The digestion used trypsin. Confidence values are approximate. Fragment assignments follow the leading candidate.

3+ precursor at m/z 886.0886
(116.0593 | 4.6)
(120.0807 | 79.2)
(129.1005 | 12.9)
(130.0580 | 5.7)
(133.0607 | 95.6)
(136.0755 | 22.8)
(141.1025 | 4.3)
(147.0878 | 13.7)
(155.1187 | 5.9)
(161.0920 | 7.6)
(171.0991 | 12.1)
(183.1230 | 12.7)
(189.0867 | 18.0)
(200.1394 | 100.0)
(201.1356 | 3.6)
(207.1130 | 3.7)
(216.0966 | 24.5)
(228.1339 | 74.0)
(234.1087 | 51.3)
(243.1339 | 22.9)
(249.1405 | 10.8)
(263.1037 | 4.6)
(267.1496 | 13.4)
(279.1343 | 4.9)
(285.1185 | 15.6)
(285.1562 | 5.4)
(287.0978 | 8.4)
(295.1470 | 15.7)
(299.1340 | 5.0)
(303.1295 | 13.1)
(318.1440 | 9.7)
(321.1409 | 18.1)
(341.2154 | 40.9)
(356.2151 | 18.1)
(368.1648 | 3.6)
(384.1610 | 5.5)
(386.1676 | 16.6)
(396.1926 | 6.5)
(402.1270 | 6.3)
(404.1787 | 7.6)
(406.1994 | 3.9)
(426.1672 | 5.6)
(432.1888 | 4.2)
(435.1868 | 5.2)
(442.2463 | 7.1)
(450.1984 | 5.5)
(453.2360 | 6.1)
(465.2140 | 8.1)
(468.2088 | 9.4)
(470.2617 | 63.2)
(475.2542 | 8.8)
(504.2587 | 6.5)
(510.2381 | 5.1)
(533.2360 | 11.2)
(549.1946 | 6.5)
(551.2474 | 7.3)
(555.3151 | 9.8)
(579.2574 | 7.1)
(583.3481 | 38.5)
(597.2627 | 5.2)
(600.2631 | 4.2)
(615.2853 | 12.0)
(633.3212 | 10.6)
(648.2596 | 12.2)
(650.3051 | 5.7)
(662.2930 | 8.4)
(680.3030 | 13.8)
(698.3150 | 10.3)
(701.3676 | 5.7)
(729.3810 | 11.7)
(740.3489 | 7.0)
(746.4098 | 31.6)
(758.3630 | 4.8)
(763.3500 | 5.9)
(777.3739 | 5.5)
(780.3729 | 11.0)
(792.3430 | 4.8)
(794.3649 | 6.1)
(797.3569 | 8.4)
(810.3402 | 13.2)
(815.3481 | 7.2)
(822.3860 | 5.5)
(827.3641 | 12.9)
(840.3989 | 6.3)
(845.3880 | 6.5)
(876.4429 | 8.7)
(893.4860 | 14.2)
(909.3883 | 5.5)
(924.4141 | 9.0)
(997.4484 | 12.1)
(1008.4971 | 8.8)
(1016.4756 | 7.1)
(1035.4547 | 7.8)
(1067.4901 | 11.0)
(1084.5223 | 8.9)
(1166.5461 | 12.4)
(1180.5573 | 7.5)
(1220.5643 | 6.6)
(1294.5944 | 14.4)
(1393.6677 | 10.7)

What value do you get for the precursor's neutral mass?
From (m/z − 1.00728) × 3 we get 2655.244 Da.

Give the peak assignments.
y1 +N = 133.06 | y2 +T = 234.11 | y3 +S = 321.14 | y4 +F = 468.21 | y5 +F = 615.29 | b2 +NI = 228.13 | b3 +I = 341.22 | b4 +E = 470.26 | b5 +L = 583.35 | b6 +Y = 746.41 | b7 +F = 893.49 | b8 +D = 1008.50 | y2-18 = 216.10 | y3-18 = 303.13 | y4-18 = 450.20 | y5-18 = 597.26 | y7-18 = 845.39 | b4-17 = 453.24 | b6-17 = 729.38 | b7-17 = 876.44 | a2 = 200.14 | ST-28 internal = 161.09 | ST internal = 189.09 | IE internal = 243.13 | FD internal = 263.10 | FF-28 internal = 267.15 | DNG internal = 287.10 | FF internal = 295.15 | TFF internal = 396.19 | STNT internal = 404.18 | ELY internal = 406.20 | YFD internal = 426.17 | NTFF internal = 510.24 | imm F = 120.08 | imm Y = 136.08

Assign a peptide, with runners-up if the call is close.
* NIIELYFDNGNVVSTNTFFFSTN (prob. 99%)

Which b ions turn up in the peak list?
b2, b3, b4, b5, b6, b7 and b8.

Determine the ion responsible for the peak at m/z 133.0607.
That peak, m/z 133.0607, is y1: the last residue (N), charge 1+.